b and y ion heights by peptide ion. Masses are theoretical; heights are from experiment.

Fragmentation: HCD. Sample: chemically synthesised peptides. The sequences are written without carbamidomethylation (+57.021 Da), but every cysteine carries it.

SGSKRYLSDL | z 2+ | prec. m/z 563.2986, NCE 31
132.102 Th / 27 = y1
145.061 Th / 10 = b2
247.129 Th / 15 = y2
334.161 Th / 5 = y3
396.722 Th / 12 = b7^2
440.238 Th / 13 = b8^2
491.272 Th / 9 = y8^2
497.751 Th / 100 = b9^2
516.289 Th / 7 = b5
519.783 Th / 10 = y9^2
679.352 Th / 8 = b6
766.409 Th / 12 = y6
792.436 Th / 22 = b7
879.468 Th / 7 = b8
894.504 Th / 6 = y7
981.536 Th / 5 = y8
994.495 Th / 21 = b9

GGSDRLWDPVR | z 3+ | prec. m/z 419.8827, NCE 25
115.050 Th / 10 = b2
175.119 Th / 7 = y1
186.124 Th / 23 = y3^2
202.082 Th / 2 = b3
243.637 Th / 4 = y4^2
274.187 Th / 5 = y2
336.677 Th / 1 = y5^2
371.240 Th / 100 = y3
386.690 Th / 4 = b7^2
444.204 Th / 4 = b8^2
471.269 Th / 5 = y7^2
473.210 Th / 5 = b5
486.267 Th / 26 = y4
528.783 Th / 15 = y8^2
572.299 Th / 50 = y9^2
586.294 Th / 9 = b6
600.810 Th / 4 = y10^2
672.346 Th / 5 = y5
772.374 Th / 2 = b7
887.401 Th / 3 = b8

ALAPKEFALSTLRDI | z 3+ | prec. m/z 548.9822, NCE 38
132.102 Th / 3 = y1
185.128 Th / 55 = b2
247.129 Th / 1 = y2
256.166 Th / 14 = b3
309.184 Th / 1 = y5^2
403.230 Th / 17 = y3
414.734 Th / 1 = b8^2
481.313 Th / 2 = b5
516.314 Th / 31 = y4
610.356 Th / 7 = b6
617.362 Th / 40 = y5
646.864 Th / 4 = y11^2
695.390 Th / 7 = y12^2
704.394 Th / 100 = y6
730.909 Th / 2 = y13^2
757.424 Th / 19 = b7
817.478 Th / 22 = y7
828.461 Th / 17 = b8
888.515 Th / 13 = y8
941.545 Th / 1 = b9
1035.583 Th / 15 = y9
1164.626 Th / 14 = y10
1292.721 Th / 4 = y11

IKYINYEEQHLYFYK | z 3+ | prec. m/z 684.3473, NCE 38
147.113 Th / 78 = y1
242.186 Th / 51 = b2
310.176 Th / 100 = y2
367.200 Th / 2 = y5^2
405.250 Th / 55 = b3
435.729 Th / 6 = y6^2
457.245 Th / 58 = y3
518.334 Th / 3 = b4
527.266 Th / 3 = b8^2
564.280 Th / 2 = y8^2
591.295 Th / 3 = b9^2
620.308 Th / 66 = y4
628.801 Th / 3 = y9^2
632.377 Th / 2 = b5
659.825 Th / 15 = b10^2
710.333 Th / 7 = y10^2
716.367 Th / 2 = b11^2
733.392 Th / 40 = y5
767.354 Th / 7 = y11^2
795.440 Th / 3 = b6
797.899 Th / 2 = b12^2
823.896 Th / 4 = y12^2
870.451 Th / 32 = y6
905.428 Th / 2 = y13^2
969.475 Th / 1 = y14^2
998.509 Th / 10 = y7
1053.525 Th / 2 = b8
1127.552 Th / 15 = y8
1181.584 Th / 4 = b9
1256.595 Th / 18 = y9
1318.643 Th / 2 = b10
1419.658 Th / 9 = y10
1533.701 Th / 11 = y11

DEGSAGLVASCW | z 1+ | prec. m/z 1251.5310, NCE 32
205.097 Th / 7 = y1
245.077 Th / 25 = b2
302.098 Th / 35 = b3
365.128 Th / 83 = y2
389.130 Th / 20 = b4
452.160 Th / 25 = y3
460.167 Th / 15 = b5
517.189 Th / 73 = b6
523.197 Th / 15 = y4
622.265 Th / 18 = y5
630.273 Th / 100 = b7
729.341 Th / 32 = b8
735.349 Th / 3 = y6
792.371 Th / 2 = y7
800.378 Th / 14 = b9
887.411 Th / 2 = b10

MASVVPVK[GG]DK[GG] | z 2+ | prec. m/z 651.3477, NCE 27
203.085 Th / 5 = b2
261.156 Th / 11 = y1
290.117 Th / 5 = b3
376.183 Th / 4 = y2
389.185 Th / 13 = b4
407.725 Th / 3 = y5^2
457.259 Th / 3 = y6^2
488.254 Th / 7 = b5
521.273 Th / 2 = b9^2
618.321 Th / 11 = y3
717.389 Th / 9 = y4
814.442 Th / 100 = y5
913.510 Th / 24 = y6
1012.579 Th / 3 = y7
1041.540 Th / 4 = b9
1099.611 Th / 8 = y8

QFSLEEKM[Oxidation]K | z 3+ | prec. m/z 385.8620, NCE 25
147.113 Th / 4 = y1
211.625 Th / 2 = y3^2
276.147 Th / 9 = y4^2
294.148 Th / 9 = y2
340.668 Th / 13 = y5^2
397.210 Th / 26 = y6^2
422.243 Th / 8 = y3
431.719 Th / 8 = b7^2
440.726 Th / 100 = y7^2
505.237 Th / 7 = b8^2
514.260 Th / 12 = y8^2
551.286 Th / 16 = y4
680.328 Th / 26 = y5
793.412 Th / 3 = y6
880.444 Th / 2 = y7

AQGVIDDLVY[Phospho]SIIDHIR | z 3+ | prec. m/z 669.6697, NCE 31
175.119 Th / 21 = y1
200.103 Th / 66 = b2
257.124 Th / 32 = b3
288.203 Th / 12 = y2
327.190 Th / 3 = y5^2
356.193 Th / 10 = b4
425.262 Th / 33 = y3
427.248 Th / 4 = y7^2
540.289 Th / 46 = y4
548.763 Th / 11 = y8^2
598.297 Th / 18 = y9^2
653.373 Th / 48 = y5
654.839 Th / 22 = y10^2
712.353 Th / 29 = y11^2
766.457 Th / 15 = y6
769.866 Th / 57 = y12^2
826.408 Th / 62 = y13^2
853.489 Th / 50 = y7
875.942 Th / 6 = y14^2
904.453 Th / 66 = y15^2
1096.519 Th / 100 = y8
1195.587 Th / 41 = y9
1308.671 Th / 12 = y10
1538.725 Th / 13 = y12

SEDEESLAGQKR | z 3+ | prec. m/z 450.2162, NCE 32
175.119 Th / 45 = y1
216.140 Th / 2 = y3^2
217.082 Th / 72 = b2
244.651 Th / 2 = y4^2
280.169 Th / 11 = y5^2
303.214 Th / 4 = y2
332.109 Th / 9 = b3
336.711 Th / 9 = y6^2
380.227 Th / 17 = y7^2
431.272 Th / 3 = y3
444.749 Th / 16 = y8^2
461.151 Th / 10 = b4
488.294 Th / 59 = y4
509.270 Th / 11 = y9^2
559.331 Th / 100 = y5
566.783 Th / 43 = y10^2
631.305 Th / 4 = y11^2
672.415 Th / 28 = y6
759.447 Th / 53 = y7
888.490 Th / 26 = y8

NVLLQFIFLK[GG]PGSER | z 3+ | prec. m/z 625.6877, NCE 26
175.119 Th / 3 = y1
214.119 Th / 41 = b2
273.138 Th / 10 = y5^2
327.203 Th / 18 = b3
394.206 Th / 10 = y6^2
440.287 Th / 4 = b4
448.215 Th / 3 = y4
450.749 Th / 6 = y7^2
524.283 Th / 10 = y8^2
545.268 Th / 100 = y5
568.345 Th / 2 = b5
580.825 Th / 3 = y9^2
654.359 Th / 6 = y10^2
715.414 Th / 5 = b6
718.388 Th / 17 = y11^2
774.930 Th / 27 = y12^2
786.451 Th / 4 = b13^2
787.406 Th / 26 = y6
828.498 Th / 6 = b7
831.472 Th / 64 = y13^2
900.490 Th / 14 = y7
975.566 Th / 4 = b8
1047.558 Th / 29 = y8
1088.650 Th / 3 = b9
1160.642 Th / 8 = y9
1307.711 Th / 7 = y10

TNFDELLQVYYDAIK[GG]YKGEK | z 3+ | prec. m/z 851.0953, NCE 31
147.113 Th / 6 = y1
216.098 Th / 100 = b2
333.177 Th / 18 = y3
363.166 Th / 13 = b3
461.272 Th / 12 = y4
478.193 Th / 6 = b4
624.335 Th / 18 = y5
664.846 Th / 12 = y10^2
720.320 Th / 8 = b6
746.378 Th / 25 = y11^2
795.912 Th / 32 = y12^2
833.404 Th / 14 = b7
859.941 Th / 46 = y13^2
866.473 Th / 19 = y6
916.483 Th / 76 = y14^2
973.025 Th / 42 = y15^2
979.557 Th / 10 = y7
1037.546 Th / 26 = y16^2
1050.594 Th / 21 = y8
1095.060 Th / 38 = y17^2
1165.621 Th / 25 = y9
1168.594 Th / 49 = y18^2
1328.684 Th / 22 = y10
1491.748 Th / 26 = y11
1590.816 Th / 10 = y12

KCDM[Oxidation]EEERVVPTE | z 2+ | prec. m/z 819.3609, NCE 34
148.060 Th / 5 = y1
249.108 Th / 32 = y2
289.133 Th / 16 = b2
346.161 Th / 100 = y3
404.160 Th / 11 = b3
445.229 Th / 6 = y4
547.716 Th / 24 = b8^2
597.250 Th / 16 = b9^2
646.784 Th / 28 = b10^2
680.238 Th / 2 = b5
695.310 Th / 6 = b11^2
700.399 Th / 9 = y6
745.834 Th / 5 = b12^2
809.280 Th / 3 = b6
829.441 Th / 13 = y7
938.323 Th / 1 = b7
958.484 Th / 12 = y8
1087.527 Th / 9 = y9
1094.424 Th / 2 = b8
1193.493 Th / 4 = b9
1234.562 Th / 5 = y10
1292.561 Th / 16 = b10
1349.589 Th / 6 = y11
1509.620 Th / 2 = y12

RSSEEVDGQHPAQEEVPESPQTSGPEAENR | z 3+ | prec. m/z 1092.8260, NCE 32
175.119 Th / 3 = y1
244.140 Th / 1 = b2
289.162 Th / 7 = y2
418.204 Th / 3 = y3
460.215 Th / 3 = b4
489.242 Th / 6 = y4
563.250 Th / 19 = b10^2
589.258 Th / 6 = b5
593.278 Th / 7 = y11^2
611.776 Th / 6 = b11^2
618.284 Th / 1 = y5
636.794 Th / 2 = y12^2
647.295 Th / 15 = b12^2
688.326 Th / 8 = b6
711.324 Th / 23 = b13^2
715.337 Th / 6 = y6
749.842 Th / 17 = y14^2
772.358 Th / 12 = y7
775.845 Th / 29 = b14^2
799.376 Th / 2 = y15^2
803.353 Th / 38 = b7
840.366 Th / 100 = b15^2
859.390 Th / 11 = y8
860.374 Th / 7 = b8
889.901 Th / 79 = b16^2
938.427 Th / 2 = b17^2
960.438 Th / 15 = y9
988.433 Th / 30 = b9
1002.948 Th / 6 = b18^2
1046.464 Th / 7 = b19^2
1076.493 Th / 5 = y20^2
1088.497 Th / 2 = y10
1125.492 Th / 54 = b10
1145.023 Th / 4 = y21^2
1159.020 Th / 3 = b21^2
1185.549 Th / 30 = y11
1237.563 Th / 6 = y23^2
1272.582 Th / 14 = y12
1281.571 Th / 2 = b24^2
1293.582 Th / 2 = b12
1295.076 Th / 1 = y24^2
1401.624 Th / 5 = y13
1498.677 Th / 81 = y14
1550.683 Th / 1 = b14
1597.745 Th / 8 = y15
1679.726 Th / 3 = b15
1726.788 Th / 3 = y16
1778.794 Th / 6 = b16
1855.830 Th / 3 = y17